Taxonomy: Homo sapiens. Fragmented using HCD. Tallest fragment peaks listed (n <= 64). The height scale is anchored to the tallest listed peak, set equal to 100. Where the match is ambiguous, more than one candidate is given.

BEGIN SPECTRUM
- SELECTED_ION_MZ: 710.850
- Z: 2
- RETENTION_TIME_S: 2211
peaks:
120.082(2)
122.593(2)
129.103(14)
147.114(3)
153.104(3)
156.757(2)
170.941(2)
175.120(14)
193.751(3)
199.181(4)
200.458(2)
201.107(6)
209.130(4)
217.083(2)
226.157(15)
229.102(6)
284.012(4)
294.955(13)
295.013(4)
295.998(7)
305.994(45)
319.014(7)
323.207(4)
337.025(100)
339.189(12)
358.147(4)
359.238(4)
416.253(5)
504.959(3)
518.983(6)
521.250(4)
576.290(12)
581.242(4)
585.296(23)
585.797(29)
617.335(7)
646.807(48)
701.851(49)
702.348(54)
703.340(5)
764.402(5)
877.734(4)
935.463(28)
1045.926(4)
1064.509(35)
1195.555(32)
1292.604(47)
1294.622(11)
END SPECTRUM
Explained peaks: 175.12 (y_1), 359.24 (y_3), 617.34 (y_5), 764.40 (y_6), 935.46 (y_8), 1064.51 (y_9), 1195.56 (y_10), 1292.60 (y_11), 646.81 (y_11²⁺), 226.16 (b_2), 209.13 (b_2-NH3), 339.19 (b_3-H2O), 701.85 (precursor-H2O²⁺), 702.35 (precursor-NH3²⁺), 201.11 (int PM-CO), 229.10 (int PM), 358.15 (int PME), 120.08 (imm F)
Matches:
1. KPMEGNFEEIAR: very high, 99%
Modified residues: none
Chemical formula: C61H97N17O20S
Backbone bonds with an ion: 8 of 11
Measured neutral mass: 1419.685 Da